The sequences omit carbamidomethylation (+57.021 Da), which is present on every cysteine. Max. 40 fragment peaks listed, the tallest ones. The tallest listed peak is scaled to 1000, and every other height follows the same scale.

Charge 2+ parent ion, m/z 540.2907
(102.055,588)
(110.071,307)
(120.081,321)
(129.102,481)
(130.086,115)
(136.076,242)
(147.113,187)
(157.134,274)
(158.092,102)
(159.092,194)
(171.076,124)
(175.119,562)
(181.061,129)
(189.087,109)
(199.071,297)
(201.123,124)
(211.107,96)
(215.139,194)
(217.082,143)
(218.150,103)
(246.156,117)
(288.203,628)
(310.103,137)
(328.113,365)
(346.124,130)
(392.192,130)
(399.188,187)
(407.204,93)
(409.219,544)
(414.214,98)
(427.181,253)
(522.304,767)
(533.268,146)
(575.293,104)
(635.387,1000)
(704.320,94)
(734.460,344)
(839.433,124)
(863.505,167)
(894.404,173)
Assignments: a1 = 102.055, Y immonium = 136.076, y1-17 = 158.092, y1 = 175.119, a2 = 189.087, b2-18 = 199.071, b2 = 217.082, y2 = 246.156, b3-18 = 328.113, b3 = 346.124, y3-17 = 392.192, y3 = 409.219, b4-18 = 427.181, y4 = 522.304, y5 = 635.387, y6 = 734.460, y7 = 863.505
Best hit: ESEVLIYAR, probability 0.99
Modified residues: none
Elemental formula: C48H78N12O16
Calculated mass: 1078.5659 Da
Mass error: +0.9 ppm
Intensity explained: 57%
Backbone bonds with an ion: 7 of 8
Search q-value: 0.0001
Measured neutral mass: 1078.567 Da
Order taken from the database: E1-S2

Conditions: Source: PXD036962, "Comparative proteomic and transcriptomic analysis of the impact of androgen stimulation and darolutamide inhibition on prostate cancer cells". The sample material stems from Homo sapiens. Conditions of this sample: strain: VCaP; material: prostate cancer cell line. Digestion: trypsin. Note that the data were acquired on Q Exactive Plus with HCD fragmentation.